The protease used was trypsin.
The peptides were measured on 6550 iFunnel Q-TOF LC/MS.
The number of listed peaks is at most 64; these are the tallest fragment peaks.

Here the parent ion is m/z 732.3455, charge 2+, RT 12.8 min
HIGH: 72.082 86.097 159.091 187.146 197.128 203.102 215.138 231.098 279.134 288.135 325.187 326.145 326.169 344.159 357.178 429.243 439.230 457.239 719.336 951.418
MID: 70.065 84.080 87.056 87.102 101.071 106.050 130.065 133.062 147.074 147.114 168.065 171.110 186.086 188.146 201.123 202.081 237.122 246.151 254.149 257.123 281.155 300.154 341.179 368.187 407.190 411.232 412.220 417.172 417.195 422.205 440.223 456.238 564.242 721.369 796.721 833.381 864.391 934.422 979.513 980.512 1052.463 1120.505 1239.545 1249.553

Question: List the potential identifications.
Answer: LTEWTNPNTMEK
Match probability: 0.99
Other possibilities: none

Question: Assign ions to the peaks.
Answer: 159.091: imm W, 86.097: imm L/I, 326.145: internal NPN, 187.146: a2, 326.169: b3-H2O, 719.336: y6, 197.128: b2-H2O, 215.138: b2, 70.065: imm P, 934.422: y8, 87.056: imm N, 1120.505: y9, 833.381: y7, 417.172: internal TEW, 87.102: imm L/I 13C, 407.190: y3, 417.195: y7^2, 147.114: y1, 1249.553: y10, 84.080: imm K-NH3

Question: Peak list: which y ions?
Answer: y1, y3, y6, y7, y8, y9 and y10.

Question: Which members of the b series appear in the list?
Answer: b2.

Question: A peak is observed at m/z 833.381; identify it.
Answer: That peak, m/z 833.381, is y7: the last 7 residues (NPNTMEK), charge 1+.